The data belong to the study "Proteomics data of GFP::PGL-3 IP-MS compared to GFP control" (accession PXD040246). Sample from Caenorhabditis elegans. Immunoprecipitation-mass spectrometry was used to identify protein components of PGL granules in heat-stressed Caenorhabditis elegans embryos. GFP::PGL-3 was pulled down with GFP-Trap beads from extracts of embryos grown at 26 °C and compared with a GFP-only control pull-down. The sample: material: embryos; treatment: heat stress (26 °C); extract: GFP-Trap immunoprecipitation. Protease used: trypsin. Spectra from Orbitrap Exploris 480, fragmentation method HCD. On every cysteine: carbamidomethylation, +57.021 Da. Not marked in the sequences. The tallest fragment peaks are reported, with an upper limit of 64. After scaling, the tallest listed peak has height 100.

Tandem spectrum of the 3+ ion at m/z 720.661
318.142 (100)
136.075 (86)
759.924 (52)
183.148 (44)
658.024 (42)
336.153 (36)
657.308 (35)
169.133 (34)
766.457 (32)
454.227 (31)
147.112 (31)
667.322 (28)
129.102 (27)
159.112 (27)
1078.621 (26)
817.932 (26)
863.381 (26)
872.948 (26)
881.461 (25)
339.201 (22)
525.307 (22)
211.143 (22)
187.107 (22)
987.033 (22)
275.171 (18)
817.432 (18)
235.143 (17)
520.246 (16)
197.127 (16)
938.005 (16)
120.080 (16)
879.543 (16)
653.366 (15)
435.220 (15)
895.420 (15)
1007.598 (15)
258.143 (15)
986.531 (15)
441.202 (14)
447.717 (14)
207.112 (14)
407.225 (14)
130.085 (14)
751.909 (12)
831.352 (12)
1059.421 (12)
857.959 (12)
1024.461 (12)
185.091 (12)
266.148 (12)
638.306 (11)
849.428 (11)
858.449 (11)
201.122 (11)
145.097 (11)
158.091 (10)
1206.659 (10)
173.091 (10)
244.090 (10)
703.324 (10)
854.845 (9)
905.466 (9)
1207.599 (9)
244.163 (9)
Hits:
  ATYVPVEDNM(+15.99)EEVFNMQK (99%)
PTMs: oxidation on M10; Molecular formula: C93H142N22O33S2; Intensity explained: 37%; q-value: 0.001; Species: Caenorhabditis elegans; Observed mass: 2158.961 Da; Order not shown by the fragments: A1-T2, P5-M10, E12-V13, N15-M16
Ion assignments: 120.080 Imm-F, 129.102 y1-H2O, 130.085 y1-NH3, 136.075 Imm-Y, 145.097 a2, 147.112 y1, 173.091 b2, 258.143 y2-NH3, 275.171 y2, 318.142 b3-H2O, 336.153 b3, 407.225 a4, 435.220 b4, 520.246 y4, 667.322 y5, 854.845 y14-NH3(2+), 863.381 y14(2+), 895.420 y7, 1024.461 y8